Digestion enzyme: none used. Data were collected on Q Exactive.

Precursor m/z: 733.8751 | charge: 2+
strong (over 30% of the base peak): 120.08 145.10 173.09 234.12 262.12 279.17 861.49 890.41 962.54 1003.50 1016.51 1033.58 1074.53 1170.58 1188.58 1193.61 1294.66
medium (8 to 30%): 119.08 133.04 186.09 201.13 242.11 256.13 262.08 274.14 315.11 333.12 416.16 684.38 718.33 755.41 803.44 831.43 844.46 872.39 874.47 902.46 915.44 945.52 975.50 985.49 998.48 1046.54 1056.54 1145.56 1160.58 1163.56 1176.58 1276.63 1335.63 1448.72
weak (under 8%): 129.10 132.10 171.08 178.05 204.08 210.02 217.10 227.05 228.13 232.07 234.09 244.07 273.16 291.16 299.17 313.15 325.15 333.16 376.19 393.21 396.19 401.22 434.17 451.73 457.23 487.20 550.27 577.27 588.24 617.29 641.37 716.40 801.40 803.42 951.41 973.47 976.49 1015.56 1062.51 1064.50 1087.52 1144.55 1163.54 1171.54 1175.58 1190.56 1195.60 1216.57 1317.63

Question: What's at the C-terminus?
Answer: Leucine or isoleucine (L/I).

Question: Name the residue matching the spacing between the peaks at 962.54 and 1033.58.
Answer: Spacing 71.04 -> alanine (A), residue mass 71.04.

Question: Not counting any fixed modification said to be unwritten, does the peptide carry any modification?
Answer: Yes. Modification list: carbamidomethylation on C4.

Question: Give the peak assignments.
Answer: 132.10 y_1; 279.17 y_2; 393.21 y_3; 861.49 y_7; 962.54 y_8; 1033.58 y_9; 1193.61 y_10; 1294.66 y_11; 173.09 b_2; 274.14 b_3; 434.17 b_4; 890.41 b_8; 1003.50 b_9; 1074.53 b_10; 1188.58 b_11; 1335.63 b_12; 376.19 y_3-NH3; 945.52 y_8-NH3; 1015.56 y_9-H2O; 1176.58 y_10-NH3; 256.13 b_3-H2O; 416.16 b_4-H2O; 487.20 b_5-H2O; 588.24 b_6-H2O; 872.39 b_8-H2O; 985.49 b_9-H2O; 1171.54 b_11-NH3; 1317.63 b_12-H2O; 145.10 a_2; 975.50 a_9; 1046.54 a_10; 1160.58 a_11; 186.09 AN internal; 204.08 C(cam)A-CO internal; 232.07 C(cam)A internal; 234.09 TC(cam)-CO internal; 234.12 NF-CO internal; 244.07 TC(cam)-H2O internal; 262.08 TC(cam) internal; 262.12 NF internal; 299.17 LAN internal; 120.08 immonium F; 133.04 immonium C(cam)

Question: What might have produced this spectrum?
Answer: TATC(cam)ATQRLANFL
How sure: firm, 99%